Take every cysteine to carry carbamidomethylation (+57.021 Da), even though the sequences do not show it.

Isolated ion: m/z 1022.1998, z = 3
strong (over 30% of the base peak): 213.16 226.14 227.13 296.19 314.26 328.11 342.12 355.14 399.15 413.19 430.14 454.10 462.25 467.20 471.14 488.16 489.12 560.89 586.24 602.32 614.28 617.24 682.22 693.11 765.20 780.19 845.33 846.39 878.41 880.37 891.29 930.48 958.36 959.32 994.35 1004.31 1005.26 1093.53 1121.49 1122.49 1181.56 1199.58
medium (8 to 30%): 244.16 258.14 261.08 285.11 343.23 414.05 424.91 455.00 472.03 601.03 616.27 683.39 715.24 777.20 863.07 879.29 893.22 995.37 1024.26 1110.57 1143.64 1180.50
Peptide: IRQGNIYIYPEQVYFNSTLYGDLGLK, 90%
Calculated mass: 3063.5706 Da
Error: +2.3 ppm
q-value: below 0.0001
Order taken from the database: I1-N5, P10-F15, N16-T18, G21-D22, L23-K26
Annotated peaks: 285.11 b5^2+ | 430.14 y4 | 602.32 y6 | 682.22 b6 | 765.20 y7 | 845.33 b7 | 878.41 y8 | 958.36 b8 | 959.32 b8 isotope | 1110.57 y19^2+ | 1121.49 b9 | 1122.49 b9 isotope | 1180.50 y11

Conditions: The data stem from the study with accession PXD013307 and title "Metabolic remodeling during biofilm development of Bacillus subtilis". The sample under study is from Bacillus subtilis subsp. subtilis NCIB 3610 = ATCC 6051 = DSM 10. Sample conditions: strain: NCIB 3610; material: pellicle biofilm cells; time: 28 h. The proteins had been digested by trypsin. The data were collected using HCD fragmentation. The fragment scans are low resolution (about ±0.5 m/z).